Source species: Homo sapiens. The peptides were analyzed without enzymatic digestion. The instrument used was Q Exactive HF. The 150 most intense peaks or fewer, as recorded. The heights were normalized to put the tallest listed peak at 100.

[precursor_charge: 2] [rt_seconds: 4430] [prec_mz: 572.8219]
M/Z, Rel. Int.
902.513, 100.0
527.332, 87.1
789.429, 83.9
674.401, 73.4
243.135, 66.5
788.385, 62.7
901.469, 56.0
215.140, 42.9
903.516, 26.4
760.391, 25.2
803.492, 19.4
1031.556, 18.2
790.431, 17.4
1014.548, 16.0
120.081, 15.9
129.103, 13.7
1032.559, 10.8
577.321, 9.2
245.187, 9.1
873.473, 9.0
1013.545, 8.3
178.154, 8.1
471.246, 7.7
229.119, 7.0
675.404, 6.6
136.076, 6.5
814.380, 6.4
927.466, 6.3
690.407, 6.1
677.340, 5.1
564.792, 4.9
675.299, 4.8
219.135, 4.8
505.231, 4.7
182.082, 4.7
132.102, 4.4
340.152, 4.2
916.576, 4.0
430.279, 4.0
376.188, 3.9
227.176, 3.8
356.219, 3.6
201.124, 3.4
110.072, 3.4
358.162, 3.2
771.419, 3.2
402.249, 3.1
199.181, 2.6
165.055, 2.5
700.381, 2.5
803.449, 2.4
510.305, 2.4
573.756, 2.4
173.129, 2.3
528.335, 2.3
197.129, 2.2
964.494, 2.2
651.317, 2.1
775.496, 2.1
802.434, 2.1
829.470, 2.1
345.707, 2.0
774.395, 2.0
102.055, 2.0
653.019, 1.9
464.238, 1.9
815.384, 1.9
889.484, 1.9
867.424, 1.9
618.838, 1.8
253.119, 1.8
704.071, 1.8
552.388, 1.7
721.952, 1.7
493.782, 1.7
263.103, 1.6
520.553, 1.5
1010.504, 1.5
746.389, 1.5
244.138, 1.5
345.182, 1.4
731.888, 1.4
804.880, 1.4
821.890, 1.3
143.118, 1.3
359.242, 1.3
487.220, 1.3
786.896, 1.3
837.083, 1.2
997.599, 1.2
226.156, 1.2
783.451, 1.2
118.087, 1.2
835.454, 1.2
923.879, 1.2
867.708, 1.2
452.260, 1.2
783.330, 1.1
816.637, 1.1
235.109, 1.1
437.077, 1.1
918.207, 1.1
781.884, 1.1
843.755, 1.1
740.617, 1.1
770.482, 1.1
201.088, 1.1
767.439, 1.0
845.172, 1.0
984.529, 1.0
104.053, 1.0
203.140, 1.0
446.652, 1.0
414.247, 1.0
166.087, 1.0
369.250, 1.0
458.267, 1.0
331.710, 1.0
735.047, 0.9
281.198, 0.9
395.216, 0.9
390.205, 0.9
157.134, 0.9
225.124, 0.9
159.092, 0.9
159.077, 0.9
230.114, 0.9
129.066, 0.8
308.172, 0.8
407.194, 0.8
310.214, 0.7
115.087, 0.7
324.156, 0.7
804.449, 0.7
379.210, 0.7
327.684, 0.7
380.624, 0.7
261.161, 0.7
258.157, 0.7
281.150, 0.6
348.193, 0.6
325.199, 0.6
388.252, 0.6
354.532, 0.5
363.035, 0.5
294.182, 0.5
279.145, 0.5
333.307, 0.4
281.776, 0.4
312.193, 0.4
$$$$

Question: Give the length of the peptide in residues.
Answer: A total of 10 residues.

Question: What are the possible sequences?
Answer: {"LEIDFPARAI": 0.99}

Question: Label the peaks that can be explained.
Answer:
- immonium E, 102.055
- immonium F, 120.081
- y1, 132.102
- ID-CO internal, 201.124
- y2, 203.140
- a2, 215.140
- b2-H2O, 225.124
- ID internal, 229.119
- DF-CO internal, 235.109
- b2, 243.135
- b2 iso1, 244.138
- DF internal, 263.103
- PAR internal, 325.199
- EID-H2O internal, 340.152
- b3, 356.219
- EID internal, 358.162
- y3, 359.242
- IDF internal, 376.188
- y7(2+), 395.216
- y4, 430.279
- b4, 471.246
- EIDF internal, 505.231
- y5-NH3, 510.305
- y5, 527.332
- y5 iso1, 528.335
- y6, 674.401
- y6 iso1, 675.404
- y7-H2O, 771.419
- y7, 789.429
- y7 iso1, 790.431
- y8, 902.513
- y8 iso1, 903.516
- b9, 1013.545
- y9, 1031.556
- y9 iso1, 1032.559

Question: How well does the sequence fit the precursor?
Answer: The calculated m/z equals 572.8217; accordingly, the error equals +0.4 ppm.

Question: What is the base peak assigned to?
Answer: m/z 902.513 is identified as y8, representing the last 8 residues (IDFPARAI), charge 1+.

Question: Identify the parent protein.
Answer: E3 ubiquitin-protein ligase FANCL (FANCL, Q9NW38), residues 288 to 297.